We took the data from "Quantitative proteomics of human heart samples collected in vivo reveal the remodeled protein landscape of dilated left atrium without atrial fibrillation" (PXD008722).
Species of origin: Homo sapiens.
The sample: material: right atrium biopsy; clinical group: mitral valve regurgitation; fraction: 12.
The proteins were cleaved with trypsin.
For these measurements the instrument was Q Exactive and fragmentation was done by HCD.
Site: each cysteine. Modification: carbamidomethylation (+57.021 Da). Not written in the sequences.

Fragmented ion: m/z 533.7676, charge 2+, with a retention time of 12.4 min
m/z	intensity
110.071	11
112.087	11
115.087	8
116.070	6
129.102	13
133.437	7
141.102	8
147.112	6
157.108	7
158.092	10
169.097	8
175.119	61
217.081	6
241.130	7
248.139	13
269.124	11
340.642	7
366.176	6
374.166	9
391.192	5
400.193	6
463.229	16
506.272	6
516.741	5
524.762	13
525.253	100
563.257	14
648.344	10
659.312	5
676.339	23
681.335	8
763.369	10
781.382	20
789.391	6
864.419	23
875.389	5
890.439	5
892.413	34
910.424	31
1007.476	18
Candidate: RENYLSER, 99%
Modifications: none
Chemical formula: C44H71N15O16
Calculated monoisotopic mass: 1065.5203 Da
Intensity explained: 72%
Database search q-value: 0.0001
Source protein: Trafficking kinesin-binding protein 1 (TRAK1, Q9UPV9)
Protein positions: 506-513
Taxon: Homo sapiens
Residues the ladder does not order: none
Assigned peaks: 112.087 = immonium R-NH3 | 157.108 = y1-H2O | 158.092 = y1-NH3 | 175.119 = y1 | 217.081 = int SE | 269.124 = b2-NH3 | 374.166 = y3-NH3 | 391.192 = y3 | 400.193 = b3 | 524.762 = parent-H2O^2+ | 525.253 = parent-NH3^2+ | 563.257 = b4 | 648.344 = a5 | 659.312 = b5-NH3 | 676.339 = b5 | 763.369 = b6 | 781.382 = y6 | 864.419 = a7 | 875.389 = b7-NH3 | 892.413 = b7 | 910.424 = y7